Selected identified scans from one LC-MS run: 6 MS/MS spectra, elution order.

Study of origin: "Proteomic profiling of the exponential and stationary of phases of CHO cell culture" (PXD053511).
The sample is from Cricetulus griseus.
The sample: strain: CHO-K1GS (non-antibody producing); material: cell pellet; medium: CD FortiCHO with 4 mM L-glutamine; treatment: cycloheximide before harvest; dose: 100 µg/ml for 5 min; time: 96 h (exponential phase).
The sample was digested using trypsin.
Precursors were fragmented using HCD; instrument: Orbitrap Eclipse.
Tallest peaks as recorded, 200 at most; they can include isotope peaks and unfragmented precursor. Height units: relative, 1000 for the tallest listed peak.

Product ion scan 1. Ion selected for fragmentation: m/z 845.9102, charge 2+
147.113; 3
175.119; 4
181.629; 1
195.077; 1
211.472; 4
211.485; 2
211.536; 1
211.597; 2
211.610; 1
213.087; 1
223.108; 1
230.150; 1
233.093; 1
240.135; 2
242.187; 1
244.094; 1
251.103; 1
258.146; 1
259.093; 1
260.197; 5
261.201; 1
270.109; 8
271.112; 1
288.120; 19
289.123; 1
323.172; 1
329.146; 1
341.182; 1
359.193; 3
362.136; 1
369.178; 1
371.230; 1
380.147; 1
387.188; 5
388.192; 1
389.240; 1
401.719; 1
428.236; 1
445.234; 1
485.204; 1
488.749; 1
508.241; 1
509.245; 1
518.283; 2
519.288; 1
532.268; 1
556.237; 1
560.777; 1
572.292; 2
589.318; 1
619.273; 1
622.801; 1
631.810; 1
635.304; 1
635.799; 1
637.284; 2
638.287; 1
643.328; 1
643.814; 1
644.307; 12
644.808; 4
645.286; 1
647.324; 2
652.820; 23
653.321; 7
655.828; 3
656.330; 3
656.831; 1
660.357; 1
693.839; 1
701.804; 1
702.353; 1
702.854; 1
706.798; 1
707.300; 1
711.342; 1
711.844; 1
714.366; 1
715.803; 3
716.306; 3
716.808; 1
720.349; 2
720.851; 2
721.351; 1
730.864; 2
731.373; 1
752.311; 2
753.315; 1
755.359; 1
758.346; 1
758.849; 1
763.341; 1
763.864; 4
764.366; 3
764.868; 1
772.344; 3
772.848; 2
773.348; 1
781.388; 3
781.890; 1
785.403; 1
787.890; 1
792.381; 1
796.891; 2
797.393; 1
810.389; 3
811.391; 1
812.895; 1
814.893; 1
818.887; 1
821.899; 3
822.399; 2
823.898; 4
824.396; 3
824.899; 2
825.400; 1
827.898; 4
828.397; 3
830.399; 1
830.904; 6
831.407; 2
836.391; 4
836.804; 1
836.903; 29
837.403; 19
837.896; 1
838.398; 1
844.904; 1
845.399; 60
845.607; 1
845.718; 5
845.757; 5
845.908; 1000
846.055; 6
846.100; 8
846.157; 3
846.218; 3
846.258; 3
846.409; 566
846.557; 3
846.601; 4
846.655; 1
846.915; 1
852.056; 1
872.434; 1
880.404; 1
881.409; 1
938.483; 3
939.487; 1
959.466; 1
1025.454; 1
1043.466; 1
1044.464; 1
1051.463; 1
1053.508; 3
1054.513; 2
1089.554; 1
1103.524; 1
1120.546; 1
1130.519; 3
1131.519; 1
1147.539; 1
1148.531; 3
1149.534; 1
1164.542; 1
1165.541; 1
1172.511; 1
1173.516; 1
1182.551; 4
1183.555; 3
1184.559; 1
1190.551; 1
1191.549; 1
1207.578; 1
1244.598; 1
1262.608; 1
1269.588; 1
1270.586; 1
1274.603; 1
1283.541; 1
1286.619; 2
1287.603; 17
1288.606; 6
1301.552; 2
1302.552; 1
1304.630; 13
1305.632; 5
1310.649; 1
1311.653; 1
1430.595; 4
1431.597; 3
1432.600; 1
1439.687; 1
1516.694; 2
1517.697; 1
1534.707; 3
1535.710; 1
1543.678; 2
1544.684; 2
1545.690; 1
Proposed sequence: [Acetyl]-STGVPSGSSSAAAGSNRR (prob. 0.99)
Peak labels: 175.119 = y1 | 589.318 = y5 | 660.357 = y6 | 445.234 = y9^2 | 488.749 = y10^2 | 532.268 = y11^2 | 1120.546 = y12 | 560.777 = y12^2 | 1207.578 = y13 | 1304.630 = y14 | 652.820 = y14^2 | 702.353 = y15^2 | 730.864 = y16^2 | 781.388 = y17^2 | 288.120 = b3 | 387.188 = b4 | 1516.694 = b17 | 758.849 = b17^2 | 428.236 = y3-NH3 | 572.292 = y5-NH3 | 643.328 = y6-NH3 | 714.366 = y7-NH3 | 785.403 = y8-NH3 | 872.434 = y9-NH3 | 959.466 = y10-NH3 | 1103.524 = y12-NH3 | 1190.551 = y13-NH3 | 1286.619 = y14-H2O | 1287.603 = y14-NH3 | 643.814 = y14-H2O^2 | 644.307 = y14-NH3^2 | 693.839 = y15-NH3^2 | 213.087 = b2-H2O | 270.109 = b3-H2O | 369.178 = b4-H2O | 359.193 = a4 | 836.903 = p-H2O^2 | 845.908 = p^2 | 240.135 = int TGV-H2O | 258.146 = int TGV | 329.146 = int PSGS | 341.182 = int GVPS | 271.112 = b3-H2O 13C | 289.123 = b3 13C | 388.192 = b4 13C | 644.808 = y14-NH3^2 13C | 653.321 = y14^2 13C | 702.854 = y15^2 13C | 781.890 = y17^2 13C | 837.403 = p-H2O^2 13C | 1191.549 = y13-NH3 13C | 1288.606 = y14-NH3 13C | 1305.632 = y14 13C | 1517.697 = b17 13C
Probably co-isolated: YSEKEDKYEEEIK (2+, m/z 845.40): 147.113 = y1 | 251.103 = b2 | 260.197 = y2 | 380.147 = b3 | 389.240 = y3 | 508.241 = b4 | 518.283 = y4 | 637.284 = b5 | 647.324 = y5 | 752.311 = b6 | 810.389 = y6 | 880.404 = b7 | 938.483 = y7 | 1043.466 = b8 | 1053.508 = y8 | 1172.511 = b9 | 1182.551 = y9 | 1301.552 = b10 | 1310.649 = y10 | 1430.595 = b11 | 1439.687 = y11 | 1543.678 = b12

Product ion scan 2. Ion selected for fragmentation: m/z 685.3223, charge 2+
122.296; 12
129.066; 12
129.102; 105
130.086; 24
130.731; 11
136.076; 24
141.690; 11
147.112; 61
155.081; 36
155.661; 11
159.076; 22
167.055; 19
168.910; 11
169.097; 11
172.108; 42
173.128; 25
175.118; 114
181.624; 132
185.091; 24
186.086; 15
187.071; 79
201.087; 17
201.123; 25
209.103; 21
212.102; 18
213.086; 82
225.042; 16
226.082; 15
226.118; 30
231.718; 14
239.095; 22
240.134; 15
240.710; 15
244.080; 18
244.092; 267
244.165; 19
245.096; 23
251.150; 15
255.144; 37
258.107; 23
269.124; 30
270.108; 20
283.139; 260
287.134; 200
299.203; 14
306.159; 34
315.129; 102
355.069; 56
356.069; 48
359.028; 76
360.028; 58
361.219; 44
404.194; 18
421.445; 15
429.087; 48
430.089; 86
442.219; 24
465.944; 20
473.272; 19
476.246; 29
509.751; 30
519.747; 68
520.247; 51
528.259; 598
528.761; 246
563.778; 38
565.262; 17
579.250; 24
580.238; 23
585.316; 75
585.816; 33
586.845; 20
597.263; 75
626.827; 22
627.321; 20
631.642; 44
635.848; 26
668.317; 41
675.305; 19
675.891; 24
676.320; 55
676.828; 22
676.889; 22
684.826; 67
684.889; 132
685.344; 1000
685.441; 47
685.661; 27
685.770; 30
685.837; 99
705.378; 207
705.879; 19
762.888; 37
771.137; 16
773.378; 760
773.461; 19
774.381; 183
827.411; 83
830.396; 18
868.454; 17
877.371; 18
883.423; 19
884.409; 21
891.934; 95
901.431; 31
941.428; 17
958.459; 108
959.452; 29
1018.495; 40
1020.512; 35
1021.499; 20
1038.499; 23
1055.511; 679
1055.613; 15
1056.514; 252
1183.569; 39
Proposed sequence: GEGAPGQPAEDSVR (prob. 0.99)
Peak labels: 175.118 = y1 | 361.219 = y3 | 476.246 = y4 | 676.320 = y6 | 773.378 = y7 | 901.431 = y8 | 958.459 = y9 | 1055.511 = y10 | 528.259 = y10^2 | 563.778 = y11^2 | 1183.569 = y12 | 187.071 = b2 | 244.092 = b3 | 315.129 = b4 | 597.263 = b7 | 883.423 = y8-H2O | 884.409 = y8-NH3 | 442.219 = y8-H2O^2 | 941.428 = y9-NH3 | 519.747 = y10-NH3^2 | 226.082 = b3-H2O | 579.250 = b7-H2O | 580.238 = b7-NH3 | 877.371 = b10-NH3 | 159.076 = a2 | 287.134 = a4 | 129.066 = int GA | 155.081 = int PG | 169.097 = int AP | 186.086 = int GQ | 201.087 = int AE | 226.118 = int QP | 258.107 = int EGA | 283.139 = int PGQ | 245.096 = b3 13C | 520.247 = y10-NH3^2 13C | 528.761 = y10^2 13C | 774.381 = y7 13C | 1056.514 = y10 13C

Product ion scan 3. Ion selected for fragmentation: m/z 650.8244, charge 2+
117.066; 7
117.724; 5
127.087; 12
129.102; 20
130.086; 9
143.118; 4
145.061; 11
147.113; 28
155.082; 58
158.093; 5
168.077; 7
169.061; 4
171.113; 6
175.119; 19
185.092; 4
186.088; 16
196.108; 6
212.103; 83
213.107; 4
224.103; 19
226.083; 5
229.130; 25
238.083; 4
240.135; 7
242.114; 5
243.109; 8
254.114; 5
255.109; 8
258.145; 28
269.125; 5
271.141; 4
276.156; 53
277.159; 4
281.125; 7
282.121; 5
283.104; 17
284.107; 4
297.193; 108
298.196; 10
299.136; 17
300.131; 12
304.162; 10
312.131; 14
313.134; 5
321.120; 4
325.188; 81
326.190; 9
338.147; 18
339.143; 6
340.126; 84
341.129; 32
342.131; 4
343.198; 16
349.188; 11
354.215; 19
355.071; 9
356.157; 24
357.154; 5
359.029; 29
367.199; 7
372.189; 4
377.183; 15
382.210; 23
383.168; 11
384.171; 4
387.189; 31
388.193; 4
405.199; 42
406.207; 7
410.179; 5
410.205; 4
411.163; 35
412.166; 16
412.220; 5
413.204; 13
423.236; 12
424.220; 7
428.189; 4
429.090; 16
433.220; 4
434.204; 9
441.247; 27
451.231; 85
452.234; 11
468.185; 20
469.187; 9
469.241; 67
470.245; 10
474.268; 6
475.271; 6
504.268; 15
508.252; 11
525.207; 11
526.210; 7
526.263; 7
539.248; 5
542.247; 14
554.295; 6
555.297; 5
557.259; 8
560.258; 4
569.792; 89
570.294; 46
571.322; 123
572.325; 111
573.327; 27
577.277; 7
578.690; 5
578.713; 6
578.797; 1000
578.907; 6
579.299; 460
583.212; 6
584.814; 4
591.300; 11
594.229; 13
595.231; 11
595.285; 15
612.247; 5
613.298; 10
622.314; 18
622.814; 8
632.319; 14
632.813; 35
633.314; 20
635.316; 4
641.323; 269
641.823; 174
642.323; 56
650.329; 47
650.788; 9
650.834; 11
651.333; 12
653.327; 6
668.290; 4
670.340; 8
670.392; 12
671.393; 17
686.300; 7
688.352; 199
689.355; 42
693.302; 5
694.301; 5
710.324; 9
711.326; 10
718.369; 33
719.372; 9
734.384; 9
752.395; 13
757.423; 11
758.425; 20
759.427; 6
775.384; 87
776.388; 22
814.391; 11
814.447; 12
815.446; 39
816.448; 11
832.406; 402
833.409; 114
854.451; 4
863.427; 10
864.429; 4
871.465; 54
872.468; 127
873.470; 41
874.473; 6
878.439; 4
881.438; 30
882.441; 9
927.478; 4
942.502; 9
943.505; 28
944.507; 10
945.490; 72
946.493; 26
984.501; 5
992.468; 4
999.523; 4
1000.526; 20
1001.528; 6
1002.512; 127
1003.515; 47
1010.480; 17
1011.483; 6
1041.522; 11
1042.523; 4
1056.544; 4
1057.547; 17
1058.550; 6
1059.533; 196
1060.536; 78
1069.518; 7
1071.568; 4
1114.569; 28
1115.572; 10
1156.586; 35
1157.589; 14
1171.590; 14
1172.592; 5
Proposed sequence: GSPGGLGSPSVEEK (prob. 0.99)
Peak labels: 147.113 = y1 | 276.156 = y2 | 405.199 = y3 | 504.268 = y4 | 591.300 = y5 | 688.352 = y6 | 775.384 = y7 | 832.406 = y8 | 945.490 = y9 | 1002.512 = y10 | 1059.533 = y11 | 1156.586 = y12 | 578.797 = y12^2 | 622.314 = y13^2 | 145.061 = b2 | 242.114 = b3 | 299.136 = b4 | 356.157 = b5 | 469.241 = b6 | 526.263 = b7 | 613.298 = b8 | 129.102 = y1-H2O | 130.086 = y1-NH3 | 258.145 = y2-H2O | 387.189 = y3-H2O | 670.340 = y6-H2O | 814.391 = y8-H2O | 927.478 = y9-H2O | 984.501 = y10-H2O | 1041.522 = y11-H2O | 569.792 = y12-H2O^2 | 224.103 = b3-H2O | 281.125 = b4-H2O | 338.147 = b5-H2O | 451.231 = b6-H2O | 508.252 = b7-H2O | 595.285 = b8-H2O | 878.439 = b11-H2O | 117.066 = a2 | 271.141 = a4 | 441.247 = a6 | 127.087 = int PG-CO | 143.118 = int GL-CO | 155.082 = int PG | 171.113 = int GL | 185.092 = int SP | 212.103 = int PGG | 325.188 = int PGGL | 382.210 = int PGGLG | 413.204 = int PSVE | 542.247 = int PSVEE | 213.107 = int PGG 13C | 277.159 = y2 13C | 326.190 = int PGGL 13C | 388.193 = y3-H2O 13C | 452.234 = b6-H2O 13C | 470.245 = b6 13C | 570.294 = y12-H2O^2 13C | 579.299 = y12^2 13C | 622.814 = y13^2 13C | 689.355 = y6 13C | 776.388 = y7 13C | 833.409 = y8 13C | 946.493 = y9 13C | 1003.515 = y10 13C | 1042.523 = y11-H2O 13C | 1060.536 = y11 13C | 1157.589 = y12 13C

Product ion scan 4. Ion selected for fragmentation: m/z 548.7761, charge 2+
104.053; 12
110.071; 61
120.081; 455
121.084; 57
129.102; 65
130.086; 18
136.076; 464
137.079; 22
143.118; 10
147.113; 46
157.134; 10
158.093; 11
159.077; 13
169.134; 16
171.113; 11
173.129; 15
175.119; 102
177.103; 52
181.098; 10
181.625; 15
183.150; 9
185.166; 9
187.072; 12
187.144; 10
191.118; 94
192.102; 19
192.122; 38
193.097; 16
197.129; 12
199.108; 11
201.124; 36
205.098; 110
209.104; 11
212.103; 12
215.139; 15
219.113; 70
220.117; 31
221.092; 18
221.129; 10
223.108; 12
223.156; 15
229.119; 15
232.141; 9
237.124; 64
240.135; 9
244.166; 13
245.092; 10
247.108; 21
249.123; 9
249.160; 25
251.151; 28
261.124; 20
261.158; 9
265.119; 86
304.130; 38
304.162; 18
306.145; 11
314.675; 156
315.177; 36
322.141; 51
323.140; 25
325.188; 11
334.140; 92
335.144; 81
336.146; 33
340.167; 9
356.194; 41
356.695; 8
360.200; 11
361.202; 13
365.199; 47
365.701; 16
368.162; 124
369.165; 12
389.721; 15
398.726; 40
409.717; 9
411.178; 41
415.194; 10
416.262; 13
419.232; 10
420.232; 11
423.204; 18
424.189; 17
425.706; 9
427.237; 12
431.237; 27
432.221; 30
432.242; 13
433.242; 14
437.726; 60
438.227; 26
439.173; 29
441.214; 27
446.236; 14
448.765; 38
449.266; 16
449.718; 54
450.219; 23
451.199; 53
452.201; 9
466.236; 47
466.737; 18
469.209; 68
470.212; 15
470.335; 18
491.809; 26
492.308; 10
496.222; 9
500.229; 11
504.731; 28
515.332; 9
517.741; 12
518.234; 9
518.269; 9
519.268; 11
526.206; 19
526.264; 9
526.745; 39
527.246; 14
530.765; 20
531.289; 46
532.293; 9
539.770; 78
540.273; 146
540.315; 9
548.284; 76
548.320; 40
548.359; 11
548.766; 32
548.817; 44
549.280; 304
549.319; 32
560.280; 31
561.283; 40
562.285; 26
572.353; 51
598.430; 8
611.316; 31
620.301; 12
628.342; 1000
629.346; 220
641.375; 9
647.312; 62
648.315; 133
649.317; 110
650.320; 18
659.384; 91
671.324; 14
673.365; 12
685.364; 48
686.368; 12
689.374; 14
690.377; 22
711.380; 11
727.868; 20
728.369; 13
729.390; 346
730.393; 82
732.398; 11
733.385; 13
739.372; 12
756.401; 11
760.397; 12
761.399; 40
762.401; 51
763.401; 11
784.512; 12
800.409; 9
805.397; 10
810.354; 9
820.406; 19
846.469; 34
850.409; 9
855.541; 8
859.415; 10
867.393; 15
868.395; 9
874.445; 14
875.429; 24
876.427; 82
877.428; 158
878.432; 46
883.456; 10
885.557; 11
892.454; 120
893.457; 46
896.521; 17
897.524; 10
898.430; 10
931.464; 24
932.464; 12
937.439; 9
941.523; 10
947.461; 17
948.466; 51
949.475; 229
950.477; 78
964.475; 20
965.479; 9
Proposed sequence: FGYTPVQER (prob. 0.99)
Peak labels: 175.119 = y1 | 304.162 = y2 | 432.221 = y3 | 531.289 = y4 | 628.342 = y5 | 314.675 = y5^2 | 729.390 = y6 | 365.199 = y6^2 | 892.454 = y7 | 949.475 = y8 | 205.098 = b2 | 368.162 = b3 | 469.209 = b4 | 158.093 = y1-NH3 | 415.194 = y3-NH3 | 611.316 = y5-NH3 | 711.380 = y6-H2O | 356.194 = y6-H2O^2 | 874.445 = y7-H2O | 875.429 = y7-NH3 | 437.726 = y7-H2O^2 | 931.464 = y8-H2O | 466.236 = y8-H2O^2 | 451.199 = b4-H2O | 177.103 = a2 | 340.167 = a3 | 441.214 = a4 | 539.770 = p-H2O^2 | 169.134 = int PV-CO | 171.113 = int TP-CO | 181.098 = int TP-H2O | 193.097 = int GY-CO | 197.129 = int PV | 199.108 = int TP | 221.092 = int GY | 237.124 = int YT-CO | 247.108 = int YT-H2O | 265.119 = int YT | 304.130 = int GYT-H2O | 322.141 = int GYT | 325.188 = int PVQ | 120.081 = immonium F | 136.076 = immonium Y | 121.084 = immonium F 13C | 137.079 = immonium Y 13C | 315.177 = y5^2 13C | 323.140 = int GYT 13C | 356.695 = y6-H2O^2 13C | 365.701 = y6^2 13C | 369.165 = b3 13C | 438.227 = y7-H2O^2 13C | 452.201 = b4-H2O 13C | 466.737 = y8-H2O^2 13C | 470.212 = b4 13C | 532.293 = y4 13C | 629.346 = y5 13C | 730.393 = y6 13C | 893.457 = y7 13C | 932.464 = y8-H2O 13C | 950.477 = y8 13C
Probably co-isolated: FADLSEAANR (2+, m/z 547.27): 219.113 = b2 | 334.140 = b3 | 360.200 = y3 | 431.237 = y4 | 560.280 = y5 | 647.312 = y6 | 760.397 = y7

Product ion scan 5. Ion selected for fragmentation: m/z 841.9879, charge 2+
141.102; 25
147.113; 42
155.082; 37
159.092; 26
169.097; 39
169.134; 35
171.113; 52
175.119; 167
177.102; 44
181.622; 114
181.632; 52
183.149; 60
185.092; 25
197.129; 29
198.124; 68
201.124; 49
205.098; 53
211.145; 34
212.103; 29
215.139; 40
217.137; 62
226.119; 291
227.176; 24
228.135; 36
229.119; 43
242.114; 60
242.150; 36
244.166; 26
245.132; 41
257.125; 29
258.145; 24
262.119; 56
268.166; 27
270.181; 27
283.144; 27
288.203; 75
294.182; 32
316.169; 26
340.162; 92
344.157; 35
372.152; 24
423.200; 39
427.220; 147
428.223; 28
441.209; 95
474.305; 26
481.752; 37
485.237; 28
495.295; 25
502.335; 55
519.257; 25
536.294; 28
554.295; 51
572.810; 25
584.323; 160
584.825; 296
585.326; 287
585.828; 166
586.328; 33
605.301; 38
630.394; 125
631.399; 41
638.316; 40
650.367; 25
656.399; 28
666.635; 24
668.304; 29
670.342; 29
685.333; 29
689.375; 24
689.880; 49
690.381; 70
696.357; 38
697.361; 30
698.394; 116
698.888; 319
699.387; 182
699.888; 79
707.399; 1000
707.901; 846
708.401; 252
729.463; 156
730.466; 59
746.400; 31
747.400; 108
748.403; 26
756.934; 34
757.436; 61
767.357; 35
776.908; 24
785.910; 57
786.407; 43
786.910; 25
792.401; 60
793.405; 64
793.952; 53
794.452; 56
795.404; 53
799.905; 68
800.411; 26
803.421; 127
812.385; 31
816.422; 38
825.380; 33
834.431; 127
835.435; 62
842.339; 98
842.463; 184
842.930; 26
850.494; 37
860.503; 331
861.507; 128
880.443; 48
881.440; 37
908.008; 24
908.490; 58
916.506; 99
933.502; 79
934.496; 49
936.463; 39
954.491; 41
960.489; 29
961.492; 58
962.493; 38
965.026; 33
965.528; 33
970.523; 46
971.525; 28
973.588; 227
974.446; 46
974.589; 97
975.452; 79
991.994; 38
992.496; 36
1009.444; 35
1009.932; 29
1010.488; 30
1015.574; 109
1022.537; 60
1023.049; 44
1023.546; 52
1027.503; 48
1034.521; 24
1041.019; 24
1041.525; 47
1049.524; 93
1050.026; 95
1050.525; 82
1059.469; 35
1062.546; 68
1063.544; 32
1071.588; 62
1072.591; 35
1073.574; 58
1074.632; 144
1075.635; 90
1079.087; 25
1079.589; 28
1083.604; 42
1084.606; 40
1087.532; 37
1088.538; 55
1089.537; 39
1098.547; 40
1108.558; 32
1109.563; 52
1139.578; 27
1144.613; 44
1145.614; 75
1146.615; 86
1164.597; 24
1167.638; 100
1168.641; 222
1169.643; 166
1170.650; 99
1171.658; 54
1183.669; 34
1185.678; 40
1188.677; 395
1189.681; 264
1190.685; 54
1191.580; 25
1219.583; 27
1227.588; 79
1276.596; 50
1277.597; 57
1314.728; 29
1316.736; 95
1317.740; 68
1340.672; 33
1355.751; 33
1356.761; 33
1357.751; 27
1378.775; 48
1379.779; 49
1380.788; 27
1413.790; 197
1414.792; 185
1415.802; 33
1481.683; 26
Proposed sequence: LGVPQNTLMVQTLLR (prob. 0.99)
Peak labels: 175.119 = y1 | 288.203 = y2 | 502.335 = y4 | 630.394 = y5 | 729.463 = y6 | 860.503 = y7 | 973.588 = y8 | 1074.632 = y9 | 1188.677 = y10 | 1316.736 = y11 | 1413.790 = y12 | 707.399 = y12^2 | 756.934 = y13^2 | 171.113 = b2 | 270.181 = b3 | 495.295 = b5 | 698.394 = y12-H2O^2 | 698.888 = y12-NH3^2 | 340.162 = int PQN | 344.157 = int QNT | 441.209 = int PQNT | 554.295 = int PQNTL | 685.333 = int PQNTLM | 631.399 = y5 13C | 699.387 = y12-NH3^2 13C | 699.888 = y12-NH3^2 13C2 | 707.901 = y12^2 13C | 708.401 = y12^2 13C2 | 730.466 = y6 13C | 757.436 = y13^2 13C | 861.507 = y7 13C | 974.589 = y8 13C | 1075.635 = y9 13C | 1189.681 = y10 13C | 1190.685 = y10 13C2 | 1317.740 = y11 13C | 1414.792 = y12 13C | 1415.802 = y12 13C2
Probably co-isolated: LGDQHAGLPALAPIPPAEVSGLEIR (3+, m/z 841.13): 792.401 = b8 | 960.489 = b10 | 1073.574 = b11 | 1144.613 = b12 | 1167.638 = y11

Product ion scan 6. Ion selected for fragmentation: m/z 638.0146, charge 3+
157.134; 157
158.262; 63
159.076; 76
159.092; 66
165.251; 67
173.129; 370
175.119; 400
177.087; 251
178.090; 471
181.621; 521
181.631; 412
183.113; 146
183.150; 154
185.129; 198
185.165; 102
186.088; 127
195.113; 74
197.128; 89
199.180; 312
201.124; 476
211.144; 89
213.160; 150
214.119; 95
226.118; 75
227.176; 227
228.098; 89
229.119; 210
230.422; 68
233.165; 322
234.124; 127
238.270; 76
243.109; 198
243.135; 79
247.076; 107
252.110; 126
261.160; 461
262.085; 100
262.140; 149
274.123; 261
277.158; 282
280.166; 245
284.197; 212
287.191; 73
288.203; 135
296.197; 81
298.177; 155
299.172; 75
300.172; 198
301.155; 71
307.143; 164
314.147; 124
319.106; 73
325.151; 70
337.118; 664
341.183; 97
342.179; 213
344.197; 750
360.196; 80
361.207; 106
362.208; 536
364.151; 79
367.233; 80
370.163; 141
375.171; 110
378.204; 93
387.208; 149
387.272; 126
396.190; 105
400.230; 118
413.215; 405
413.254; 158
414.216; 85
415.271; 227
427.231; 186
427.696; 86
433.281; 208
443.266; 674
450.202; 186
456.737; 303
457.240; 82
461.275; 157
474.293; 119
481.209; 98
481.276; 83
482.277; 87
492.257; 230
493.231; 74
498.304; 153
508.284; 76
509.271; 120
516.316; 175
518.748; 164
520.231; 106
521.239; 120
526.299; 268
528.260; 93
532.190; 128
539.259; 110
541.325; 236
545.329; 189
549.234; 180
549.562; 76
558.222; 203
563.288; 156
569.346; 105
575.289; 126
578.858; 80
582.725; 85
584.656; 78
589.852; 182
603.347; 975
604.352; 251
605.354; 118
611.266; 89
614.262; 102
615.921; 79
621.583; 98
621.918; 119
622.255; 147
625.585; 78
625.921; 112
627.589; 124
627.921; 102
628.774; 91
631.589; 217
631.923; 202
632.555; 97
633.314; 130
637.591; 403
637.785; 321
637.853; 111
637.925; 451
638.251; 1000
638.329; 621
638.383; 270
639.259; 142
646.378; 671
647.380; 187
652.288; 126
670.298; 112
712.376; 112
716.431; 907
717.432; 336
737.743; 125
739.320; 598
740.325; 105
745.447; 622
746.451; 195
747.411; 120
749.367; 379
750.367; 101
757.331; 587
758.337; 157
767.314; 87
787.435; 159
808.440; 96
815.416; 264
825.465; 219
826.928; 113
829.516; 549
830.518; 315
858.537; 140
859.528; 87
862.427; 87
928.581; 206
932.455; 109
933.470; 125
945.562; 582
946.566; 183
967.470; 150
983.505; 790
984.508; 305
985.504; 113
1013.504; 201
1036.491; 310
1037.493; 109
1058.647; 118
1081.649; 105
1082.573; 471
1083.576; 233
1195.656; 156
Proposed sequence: NHSVTMSPLSIVTALVDK (prob. 0.99)
Peak labels: 262.140 = y2 | 361.207 = y3 | 474.293 = y4 | 545.329 = y5 | 646.378 = y6 | 745.447 = y7 | 858.537 = y8 | 945.562 = y9 | 1058.647 = y10 | 252.110 = b2 | 539.259 = b5 | 670.298 = b6 | 757.331 = b7 | 427.696 = b8^2 | 967.470 = b9 | 569.346 = y11-H2O^2 | 652.288 = b6-H2O | 739.320 = b7-H2O | 370.163 = b7-H2O^2 | 1036.491 = b10-H2O | 518.748 = b10-H2O^2 | 575.289 = b11-H2O^2 | 280.166 = int SPL-H2O | 284.197 = int ALV | 298.177 = int SPL | 647.380 = y6 13C | 740.325 = b7-H2O 13C | 746.451 = y7 13C | 758.337 = b7 13C | 946.566 = y9 13C | 1037.493 = b10-H2O 13C